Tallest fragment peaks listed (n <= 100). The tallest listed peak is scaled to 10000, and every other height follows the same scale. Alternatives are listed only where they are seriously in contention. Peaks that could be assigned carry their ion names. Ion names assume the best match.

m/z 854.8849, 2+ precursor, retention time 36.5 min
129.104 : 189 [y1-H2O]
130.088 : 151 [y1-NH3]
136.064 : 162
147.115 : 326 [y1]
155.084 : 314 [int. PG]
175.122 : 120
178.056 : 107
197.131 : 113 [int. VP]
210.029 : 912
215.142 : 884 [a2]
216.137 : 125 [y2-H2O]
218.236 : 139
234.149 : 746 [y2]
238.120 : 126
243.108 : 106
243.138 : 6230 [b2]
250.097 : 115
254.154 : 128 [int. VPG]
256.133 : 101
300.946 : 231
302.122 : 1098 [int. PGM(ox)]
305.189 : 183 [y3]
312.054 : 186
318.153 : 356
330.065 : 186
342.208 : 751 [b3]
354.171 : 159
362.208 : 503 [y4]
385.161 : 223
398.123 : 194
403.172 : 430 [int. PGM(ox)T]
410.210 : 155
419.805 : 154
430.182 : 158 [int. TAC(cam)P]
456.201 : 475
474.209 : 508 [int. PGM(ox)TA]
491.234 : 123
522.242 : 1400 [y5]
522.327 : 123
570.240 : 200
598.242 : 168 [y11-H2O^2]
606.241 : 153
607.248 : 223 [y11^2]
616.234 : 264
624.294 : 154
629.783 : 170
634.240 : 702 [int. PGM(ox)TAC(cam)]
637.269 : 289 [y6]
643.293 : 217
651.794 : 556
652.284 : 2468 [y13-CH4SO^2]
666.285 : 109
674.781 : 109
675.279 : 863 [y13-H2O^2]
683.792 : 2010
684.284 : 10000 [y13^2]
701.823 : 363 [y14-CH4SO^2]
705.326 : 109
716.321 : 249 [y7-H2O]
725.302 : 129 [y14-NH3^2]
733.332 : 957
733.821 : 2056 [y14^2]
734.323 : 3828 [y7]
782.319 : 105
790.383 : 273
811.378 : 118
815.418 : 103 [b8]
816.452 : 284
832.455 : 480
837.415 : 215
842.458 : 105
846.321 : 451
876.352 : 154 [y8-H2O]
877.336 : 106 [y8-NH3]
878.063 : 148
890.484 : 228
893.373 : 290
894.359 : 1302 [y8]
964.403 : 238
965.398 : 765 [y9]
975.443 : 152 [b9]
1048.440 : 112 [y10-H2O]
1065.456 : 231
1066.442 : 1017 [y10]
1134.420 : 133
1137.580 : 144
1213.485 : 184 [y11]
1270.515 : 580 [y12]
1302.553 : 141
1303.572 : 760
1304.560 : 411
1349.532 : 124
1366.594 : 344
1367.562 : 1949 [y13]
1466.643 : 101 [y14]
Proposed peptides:
- LEVPGM(ox)TAC(cam)PN(deam)C(cam)GASK 0.99
Formula: C68H113N19O26S3 | Share of listed intensity explained: 74% | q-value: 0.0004 | Species: Brochothrix thermosphacta | Neutral mass: 1707.755 Da | Order not fixed by the main ion series: L1-E2

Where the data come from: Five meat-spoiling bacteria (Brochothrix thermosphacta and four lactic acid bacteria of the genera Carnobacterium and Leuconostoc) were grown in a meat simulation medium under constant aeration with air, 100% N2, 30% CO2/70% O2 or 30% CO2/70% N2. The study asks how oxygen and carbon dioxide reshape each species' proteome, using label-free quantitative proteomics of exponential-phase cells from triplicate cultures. Recorded for this sample: material: bacterial cells; medium: meat simulation medium; time: exponential growth phase. Peptides were produced with trypsin as the protease. Spectra from Q Exactive HF-X, fragmentation method HCD.